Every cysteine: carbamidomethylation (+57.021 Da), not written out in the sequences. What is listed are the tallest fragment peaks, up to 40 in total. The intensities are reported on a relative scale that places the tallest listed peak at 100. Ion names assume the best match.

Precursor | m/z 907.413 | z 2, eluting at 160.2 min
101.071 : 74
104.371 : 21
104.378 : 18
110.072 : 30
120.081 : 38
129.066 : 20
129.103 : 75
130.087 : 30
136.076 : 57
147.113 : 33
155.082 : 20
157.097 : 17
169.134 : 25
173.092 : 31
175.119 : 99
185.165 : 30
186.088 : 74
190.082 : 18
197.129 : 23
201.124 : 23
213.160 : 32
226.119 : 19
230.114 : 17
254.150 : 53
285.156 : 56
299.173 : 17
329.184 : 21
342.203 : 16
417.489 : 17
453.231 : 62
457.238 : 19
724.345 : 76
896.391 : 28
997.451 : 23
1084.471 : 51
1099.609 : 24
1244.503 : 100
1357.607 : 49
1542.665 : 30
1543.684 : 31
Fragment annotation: 175.119 [y1 +R] | 453.231 [y3 +FM] | 724.345 [y6 +GVD] | 896.391 [y8 +GD] | 997.451 [y9 +T] | 1084.471 [y10 +S] | 1244.503 [y11 +C] | 1357.607 [y12 +I] | 1542.665 [y14 +GQ] | 173.092 [b2 +AT] | 329.184 [b4 +VG] | 457.238 [b5 +Q] | 155.082 [b2-H2O] | 254.150 [b3-H2O] | 129.103 [internal VG-CO] | 157.097 [internal VG] | 186.088 [internal GQ] | 201.124 [internal TV] | 285.156 [internal VGQ] | 299.173 [internal GQI] | 101.071 [Imm-Q] | 120.081 [Imm-F]
ID: ATVGQICSTGDGVDFMR
Certainty: very strong
Mods: only the fixed ones | Monoisotopic mass: 1812.8135 Da | Share of listed intensity explained: 69% | Backbone bonds with an ion: 11 of 16 | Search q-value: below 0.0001 | Stretches of unproven order: A1-T2, G10-D11, G12-D14, F15-M16

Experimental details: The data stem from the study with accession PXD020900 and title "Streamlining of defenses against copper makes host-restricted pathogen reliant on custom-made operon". The specimen is from Bordetella bronchiseptica. Sample details: material: cells; medium: Stainer-Scholte medium. Digestion was done with trypsin. Which instrument? Q Exactive.